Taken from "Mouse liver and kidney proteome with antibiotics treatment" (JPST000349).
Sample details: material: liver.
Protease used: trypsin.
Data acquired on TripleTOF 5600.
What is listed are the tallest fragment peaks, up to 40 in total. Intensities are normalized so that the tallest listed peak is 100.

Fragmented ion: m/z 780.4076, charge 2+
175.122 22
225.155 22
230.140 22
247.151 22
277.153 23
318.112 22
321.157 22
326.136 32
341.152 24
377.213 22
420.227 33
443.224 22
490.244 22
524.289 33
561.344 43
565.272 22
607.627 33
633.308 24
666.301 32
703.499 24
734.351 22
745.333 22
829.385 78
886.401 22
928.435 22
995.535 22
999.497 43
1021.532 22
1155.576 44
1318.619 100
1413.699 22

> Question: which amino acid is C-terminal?
Lysine, written K.

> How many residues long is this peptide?
Peptide length = 14 residues.

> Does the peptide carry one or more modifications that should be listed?
No reportable modification.

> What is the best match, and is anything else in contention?
  KIYGVAVYTGMETK - 99%

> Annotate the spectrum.
277.153 int. IY, 318.112 int. GME, 561.344 b5, 565.272 y5, 666.301 y6, 829.385 y7, 928.435 y8, 999.497 y9, 1155.576 y11, 1318.619 y12, 1413.699 b13

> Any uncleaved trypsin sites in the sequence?
1 (after K1).

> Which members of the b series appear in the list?
b5 and b13.